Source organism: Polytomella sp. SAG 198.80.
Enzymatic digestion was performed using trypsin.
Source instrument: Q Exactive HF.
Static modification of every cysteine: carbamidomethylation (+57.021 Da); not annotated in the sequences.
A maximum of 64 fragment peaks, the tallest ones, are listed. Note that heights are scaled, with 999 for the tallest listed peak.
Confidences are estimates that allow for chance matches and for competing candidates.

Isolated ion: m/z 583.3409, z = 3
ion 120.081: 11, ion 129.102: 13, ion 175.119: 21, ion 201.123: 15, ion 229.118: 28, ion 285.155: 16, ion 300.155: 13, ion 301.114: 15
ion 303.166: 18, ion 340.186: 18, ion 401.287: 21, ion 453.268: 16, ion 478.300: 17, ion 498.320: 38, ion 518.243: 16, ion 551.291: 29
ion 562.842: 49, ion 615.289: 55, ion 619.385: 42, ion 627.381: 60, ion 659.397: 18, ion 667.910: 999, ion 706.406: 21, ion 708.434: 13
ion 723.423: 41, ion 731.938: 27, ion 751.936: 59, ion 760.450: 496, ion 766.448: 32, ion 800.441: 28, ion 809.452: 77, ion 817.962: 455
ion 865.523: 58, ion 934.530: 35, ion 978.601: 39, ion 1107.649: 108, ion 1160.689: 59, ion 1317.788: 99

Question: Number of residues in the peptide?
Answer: Residues: 15.

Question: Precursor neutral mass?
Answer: With 1.00728 as the proton mass, (m/z − 1.00728) × 3 = 1747.001 Da.

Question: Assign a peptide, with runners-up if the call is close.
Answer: LN(deam)GQPLELVRPELLR (high)

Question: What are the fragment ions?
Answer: 175.119 y1, 201.123 a2, 229.118 b2, 301.114 int. N(deam)GQ, 340.186 int. PLE, 401.287 y3, 453.268 int. PLEL, 498.320 y8(2+), 562.842 y9(2+), 619.385 y10(2+), 627.381 y5, 659.397 y11-NH3(2+), 667.910 y11(2+), 708.434 int. PLELVR, 723.423 y12-NH3(2+), 731.938 y12(2+), 751.936 y13-NH3(2+), 760.450 y13(2+), 766.448 y6-NH3, 809.452 y14-NH3(2+), 817.962 y14(2+), 865.523 y7-NH3, 978.601 y8-NH3, 1107.649 y9-NH3, 1317.788 y11-NH3